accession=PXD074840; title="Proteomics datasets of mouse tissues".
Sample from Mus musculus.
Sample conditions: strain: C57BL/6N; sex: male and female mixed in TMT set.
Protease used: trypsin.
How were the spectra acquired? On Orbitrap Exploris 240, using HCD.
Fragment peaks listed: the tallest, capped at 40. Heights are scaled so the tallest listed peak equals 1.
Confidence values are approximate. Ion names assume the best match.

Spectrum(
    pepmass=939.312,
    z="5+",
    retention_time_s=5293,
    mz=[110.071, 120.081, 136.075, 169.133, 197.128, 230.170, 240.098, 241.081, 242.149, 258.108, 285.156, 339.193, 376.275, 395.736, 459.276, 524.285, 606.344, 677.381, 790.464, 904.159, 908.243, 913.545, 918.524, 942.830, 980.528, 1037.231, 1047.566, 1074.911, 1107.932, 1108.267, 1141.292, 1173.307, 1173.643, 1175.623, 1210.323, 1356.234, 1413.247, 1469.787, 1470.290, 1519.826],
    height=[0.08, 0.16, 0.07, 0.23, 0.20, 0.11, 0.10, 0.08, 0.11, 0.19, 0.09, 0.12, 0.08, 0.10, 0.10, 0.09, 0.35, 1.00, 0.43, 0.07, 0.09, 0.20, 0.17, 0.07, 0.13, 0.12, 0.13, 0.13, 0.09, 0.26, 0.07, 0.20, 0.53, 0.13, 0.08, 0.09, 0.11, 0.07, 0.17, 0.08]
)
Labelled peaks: 677.381 is b5; 1173.643 is y30 3+ isotope; 790.464 is b6; 606.344 is b4; 1108.267 is y28 3+ isotope; 169.133 is int(PV-CO); 197.128 is int(PV); 913.545 is y9; 1173.307 is y30 3+; 258.108 is int(QE); 918.524 is b7; 1470.290 is y24 2+ isotope; 120.081 is imm. F; 1047.566 is b8; 1074.911 is y27 3+; 1175.623 is b9; 242.149 is int(LQ); 1413.247 is y23 2+; 230.170 is cleaved tag; 240.098 is int(QE-H2O); 459.276 is b3; 1107.932 is y28 3+; 285.156 is int(VNA); 136.075 is imm. Y; 904.159 is y22 3+; 1469.787 is y24 2+
Top candidate: (tmt)-ASAFALQEQPVVNAVIDDATK(tmt)EVVYRDYIDISVAVATPR
ID confidence: 0.90
PTMs: a TMT 6/10/11-plex tag on the N-terminus and a TMT 6/10/11-plex tag on K21 | Formula: C205[13C]8H341N51[15N]2O65 | Calculated mass: 4691.5216 Da | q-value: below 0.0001 | Protein match: Dihydrolipoyllysine-residue succinyltransferase component of 2-oxoglutarate dehydrogenase complex, mitochondrial (Dlst, Q9D2G2) | Protein positions: 288-326 | Order not fixed by the main ion series: A1-A3, P10-V11, N13-V15, D18-D30, I31-R39